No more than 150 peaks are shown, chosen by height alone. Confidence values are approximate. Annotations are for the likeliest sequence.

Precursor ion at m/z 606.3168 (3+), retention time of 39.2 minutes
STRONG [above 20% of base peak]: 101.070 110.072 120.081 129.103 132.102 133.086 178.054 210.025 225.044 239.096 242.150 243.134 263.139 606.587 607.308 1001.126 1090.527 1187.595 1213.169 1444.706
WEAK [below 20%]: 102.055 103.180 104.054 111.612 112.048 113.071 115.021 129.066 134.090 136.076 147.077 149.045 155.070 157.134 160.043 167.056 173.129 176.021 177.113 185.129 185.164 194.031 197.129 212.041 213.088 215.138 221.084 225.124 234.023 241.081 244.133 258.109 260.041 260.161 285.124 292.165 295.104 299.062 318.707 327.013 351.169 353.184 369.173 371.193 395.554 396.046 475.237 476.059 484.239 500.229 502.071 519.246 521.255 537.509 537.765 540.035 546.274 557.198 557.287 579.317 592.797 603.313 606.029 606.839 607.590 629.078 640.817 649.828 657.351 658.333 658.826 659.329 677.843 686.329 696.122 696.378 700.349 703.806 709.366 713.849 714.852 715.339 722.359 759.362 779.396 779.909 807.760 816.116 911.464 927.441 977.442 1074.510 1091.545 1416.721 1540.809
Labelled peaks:
Imm-Q 101.070
Imm-E 102.055
Imm-M 104.054
y1 132.102
a2 157.134
b2 185.129
y2-H2O 242.150
y2-NH3 243.134
y2 260.161
int. ELQ-H2O 353.184
int. ELQ 371.193
b9^2 537.765
b5 557.287
b11-NH3^2 649.828
b11^2 658.333
b6 686.329
b12-H2O^2 713.849
b13^2 779.396
b9 1074.510
b10 1187.595
b12 1444.706
Rank 1: ALKDEEKMELQEIQL 0.99
Mods: none; Elemental formula: C78H133N19O28S; Monoisotopic mass: 1815.9288 Da; Precursor mass error: -0.1 ppm; Intensity explained: 27%; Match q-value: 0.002; Order taken from the database: A1-L2, K3-E5, K7-E9

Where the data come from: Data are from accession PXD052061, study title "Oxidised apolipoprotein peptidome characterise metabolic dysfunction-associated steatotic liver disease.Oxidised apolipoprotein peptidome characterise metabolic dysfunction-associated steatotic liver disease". organism=Homo sapiens. Sample details: material: serum. Digestion enzyme: none used. Recorded on Q Exactive.